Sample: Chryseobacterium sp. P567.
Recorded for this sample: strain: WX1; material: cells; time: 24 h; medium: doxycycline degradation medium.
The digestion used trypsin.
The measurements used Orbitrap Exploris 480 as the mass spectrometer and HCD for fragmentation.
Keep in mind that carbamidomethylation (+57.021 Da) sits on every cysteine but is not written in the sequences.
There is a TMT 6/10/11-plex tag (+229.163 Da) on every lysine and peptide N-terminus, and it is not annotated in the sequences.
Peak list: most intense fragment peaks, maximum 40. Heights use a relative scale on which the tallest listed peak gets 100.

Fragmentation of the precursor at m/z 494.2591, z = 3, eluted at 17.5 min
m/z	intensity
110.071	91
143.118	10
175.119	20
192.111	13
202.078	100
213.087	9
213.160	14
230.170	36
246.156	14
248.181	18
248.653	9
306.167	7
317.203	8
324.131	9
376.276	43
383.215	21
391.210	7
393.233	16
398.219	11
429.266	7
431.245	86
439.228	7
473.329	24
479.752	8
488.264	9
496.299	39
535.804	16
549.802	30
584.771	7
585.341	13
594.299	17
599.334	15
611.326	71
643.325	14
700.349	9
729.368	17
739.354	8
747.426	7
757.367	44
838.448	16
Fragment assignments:
175.12 → y1
246.16 → y2
383.22 → y3
192.11 → y3++
496.30 → y4
248.65 → y4++
611.33 → y5
306.17 → y5++
838.45 → y8
317.20 → b1
431.25 → b2
643.33 → b4
700.35 → b5
757.37 → b6
594.30 → y5-NH3
739.35 → b6-H2O
729.37 → a6
213.09 → PD internal
110.07 → Imm-H
230.17 → intact tag
Suggested sequence: SNPDGGIN[Deamidated]LHAR (confidence 99%)
Modified residues: deamidation on N8
Chemical formula: C59[13C]4H102N19[15N]O21
Calculated mass: 1479.7633 Da
Cleavages seen: 10 of 11
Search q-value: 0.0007